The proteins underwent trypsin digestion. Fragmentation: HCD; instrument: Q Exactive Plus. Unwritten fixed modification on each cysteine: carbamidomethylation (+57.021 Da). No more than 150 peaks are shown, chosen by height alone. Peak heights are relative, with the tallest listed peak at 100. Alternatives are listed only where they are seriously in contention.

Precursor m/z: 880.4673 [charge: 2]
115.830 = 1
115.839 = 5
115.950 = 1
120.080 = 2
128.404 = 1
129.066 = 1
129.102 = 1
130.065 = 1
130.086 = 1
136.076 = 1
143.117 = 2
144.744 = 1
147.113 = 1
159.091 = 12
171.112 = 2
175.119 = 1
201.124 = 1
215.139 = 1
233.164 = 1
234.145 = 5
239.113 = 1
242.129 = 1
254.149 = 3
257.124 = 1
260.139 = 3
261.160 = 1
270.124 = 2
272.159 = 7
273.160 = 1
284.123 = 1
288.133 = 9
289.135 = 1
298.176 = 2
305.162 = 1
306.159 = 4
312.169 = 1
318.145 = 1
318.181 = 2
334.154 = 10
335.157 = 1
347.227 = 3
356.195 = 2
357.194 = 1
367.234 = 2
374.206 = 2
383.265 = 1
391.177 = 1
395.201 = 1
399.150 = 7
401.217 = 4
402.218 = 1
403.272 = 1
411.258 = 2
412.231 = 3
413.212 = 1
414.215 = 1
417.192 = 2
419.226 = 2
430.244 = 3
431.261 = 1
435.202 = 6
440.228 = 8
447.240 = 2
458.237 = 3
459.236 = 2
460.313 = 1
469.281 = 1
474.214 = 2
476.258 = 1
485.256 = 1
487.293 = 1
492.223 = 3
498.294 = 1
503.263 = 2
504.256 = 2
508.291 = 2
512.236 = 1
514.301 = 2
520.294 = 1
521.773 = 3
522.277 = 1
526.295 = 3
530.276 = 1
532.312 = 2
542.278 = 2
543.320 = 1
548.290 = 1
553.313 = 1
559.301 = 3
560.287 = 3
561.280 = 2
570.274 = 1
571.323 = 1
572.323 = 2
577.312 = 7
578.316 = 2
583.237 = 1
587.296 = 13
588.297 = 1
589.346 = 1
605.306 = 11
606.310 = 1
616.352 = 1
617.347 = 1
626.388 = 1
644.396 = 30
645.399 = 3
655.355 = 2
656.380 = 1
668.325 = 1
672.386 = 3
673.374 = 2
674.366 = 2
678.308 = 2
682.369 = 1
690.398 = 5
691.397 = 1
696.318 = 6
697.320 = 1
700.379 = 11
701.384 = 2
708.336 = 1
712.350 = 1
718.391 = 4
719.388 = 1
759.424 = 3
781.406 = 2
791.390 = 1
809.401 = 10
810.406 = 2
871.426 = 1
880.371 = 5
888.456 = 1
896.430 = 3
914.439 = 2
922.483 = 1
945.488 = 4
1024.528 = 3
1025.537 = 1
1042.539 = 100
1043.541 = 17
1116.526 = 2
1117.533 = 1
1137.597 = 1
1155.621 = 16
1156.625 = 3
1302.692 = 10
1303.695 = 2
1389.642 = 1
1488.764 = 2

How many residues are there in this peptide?
The peptide has 16 residues.

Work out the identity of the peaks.
- y_1 +K, 147.113
- y_2 +S, 234.145
- y_3 +I, 347.227
- y_4 +L, 460.313
- y_6 +PS, 644.396
- y_7 +D, 759.424
- y_8 +E, 888.456
- y_9 +G, 945.488
- y_10 +P, 1042.539
- y_10++, 521.773
- y_11 +I, 1155.621
- y_12 +F, 1302.692
- y_13 +W, 1488.764
- b_2 +GL, 171.112
- b_3 +T, 272.159
- b_4 +W, 458.237
- b_5 +F, 605.306
- b_6 +I, 718.391
- b_10, 1116.526
- y_1-H2O, 129.102
- y_1-NH3, 130.086
- y_6-H2O, 626.388
- y_10-H2O, 1024.528
- b_3-H2O, 254.149
- b_4-H2O, 440.228
- b_5-H2O, 587.296
- b_6-H2O, 700.379
- a_2, 143.117
- a_4, 430.244
- a_5, 577.312
- a_6, 690.398
- int. SL, 201.124
- int. LT, 215.139
- int. FI-CO, 233.164
- int. TW-CO, 260.139
- int. FI, 261.160
- int. TW-H2O, 270.124
- int. PGE, 284.123
- int. TW, 288.133
- int. PSL, 298.176
- int. WF-CO, 306.159
- int. WF, 334.154
- int. PGED, 399.150
- int. LTW, 401.217
- int. PSLI, 411.258
- int. TWF-H2O, 417.192
- int. TWF, 435.202
- int. WFI, 447.240
- int. PSLIS, 498.294
- int. PGEDPS, 583.237
- immonium F, 120.080
- immonium W, 159.091
- b_3 13C, 273.160
- int. TW 13C, 289.135
- int. WF 13C, 335.157
- int. LTW 13C, 402.218
- b_4 13C, 459.236
- y_10++ 13C, 522.277
- a_5 13C, 578.316
- b_5-H2O 13C, 588.297
- b_5 13C, 606.310
- y_6 13C, 645.399
- a_6 13C, 691.397
- b_6-H2O 13C, 701.384
- b_6 13C, 719.388
- y_10-H2O 13C, 1025.537
- y_10 13C, 1043.541
- b_10 13C, 1117.533
- y_11 13C, 1156.625
- y_12 13C, 1303.695

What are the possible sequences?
{"GLTWFIPGEDPSLISK": "near certain, 99%"}

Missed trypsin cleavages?
It has none.

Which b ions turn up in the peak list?
b2, b3, b4, b5, b6 and b10.